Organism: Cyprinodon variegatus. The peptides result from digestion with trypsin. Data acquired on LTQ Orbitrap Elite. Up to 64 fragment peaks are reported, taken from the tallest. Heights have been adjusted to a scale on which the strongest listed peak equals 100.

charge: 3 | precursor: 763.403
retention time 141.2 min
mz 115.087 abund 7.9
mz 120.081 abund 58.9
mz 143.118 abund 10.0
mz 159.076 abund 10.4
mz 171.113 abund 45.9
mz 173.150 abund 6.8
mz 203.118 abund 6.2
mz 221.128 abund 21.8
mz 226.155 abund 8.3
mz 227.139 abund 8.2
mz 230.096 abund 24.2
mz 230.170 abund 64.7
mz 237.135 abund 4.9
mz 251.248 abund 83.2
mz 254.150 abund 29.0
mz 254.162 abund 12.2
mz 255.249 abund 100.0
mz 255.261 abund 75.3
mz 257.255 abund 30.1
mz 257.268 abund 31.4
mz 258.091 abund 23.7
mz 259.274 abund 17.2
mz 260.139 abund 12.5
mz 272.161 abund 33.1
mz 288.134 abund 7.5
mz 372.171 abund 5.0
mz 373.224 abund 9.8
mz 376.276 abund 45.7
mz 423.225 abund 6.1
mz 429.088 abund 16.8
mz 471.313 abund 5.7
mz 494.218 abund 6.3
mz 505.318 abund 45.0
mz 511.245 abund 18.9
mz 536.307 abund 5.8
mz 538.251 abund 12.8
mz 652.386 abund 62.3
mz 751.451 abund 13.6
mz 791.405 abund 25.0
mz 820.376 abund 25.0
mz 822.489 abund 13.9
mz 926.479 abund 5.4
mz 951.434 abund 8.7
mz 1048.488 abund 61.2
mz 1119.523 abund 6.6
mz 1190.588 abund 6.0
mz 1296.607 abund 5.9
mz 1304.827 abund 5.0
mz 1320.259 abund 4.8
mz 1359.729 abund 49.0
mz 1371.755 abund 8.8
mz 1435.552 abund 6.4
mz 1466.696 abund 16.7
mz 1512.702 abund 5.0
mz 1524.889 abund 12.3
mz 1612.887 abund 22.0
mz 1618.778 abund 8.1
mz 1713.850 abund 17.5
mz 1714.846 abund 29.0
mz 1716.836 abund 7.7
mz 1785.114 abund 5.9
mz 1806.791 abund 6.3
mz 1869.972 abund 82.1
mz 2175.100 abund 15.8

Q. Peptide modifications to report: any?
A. Yes, the peptide bears carbamidomethylation on C6 and a TMT 6/10/11-plex tag on K18.

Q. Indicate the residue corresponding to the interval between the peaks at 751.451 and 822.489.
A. The peaks are 71.038 apart, matching alanine (A) with residue mass 71.037.

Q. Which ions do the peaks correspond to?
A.
120.081	F immonium
143.118	a2
171.113	b2
230.170	whole tag
254.150	b3-H2O
272.161	b3
376.276	y1
423.225	int PPDL
505.318	y2
511.245	int PC(+57.02)PR
538.251	int PPDLD
652.386	y3
751.451	y4
822.489	y5
926.479	y14-H2O²⁺
1359.729	y10
1466.696	b13
1612.887	y12
1618.778	b15-H2O
1869.972	y14
2175.100	y17

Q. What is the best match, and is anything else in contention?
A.
  IGTFPC(+57.02)PRPPDLDAVFEK(+229.16) | 99%

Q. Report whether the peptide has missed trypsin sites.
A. Count: 0.

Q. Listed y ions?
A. y1, y2, y3, y4, y5, y10, y12, y14 and y17.

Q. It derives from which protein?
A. Peroxisomal bifunctional enzyme (A0A3Q2CEX9), residues 212 to 229 (not unique: other genes encoding it, 1).

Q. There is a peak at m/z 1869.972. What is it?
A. The ion at m/z 1869.972 is y14, corresponding to the last 14 residues (PCPRPPDLDAVFEK), charge 1+.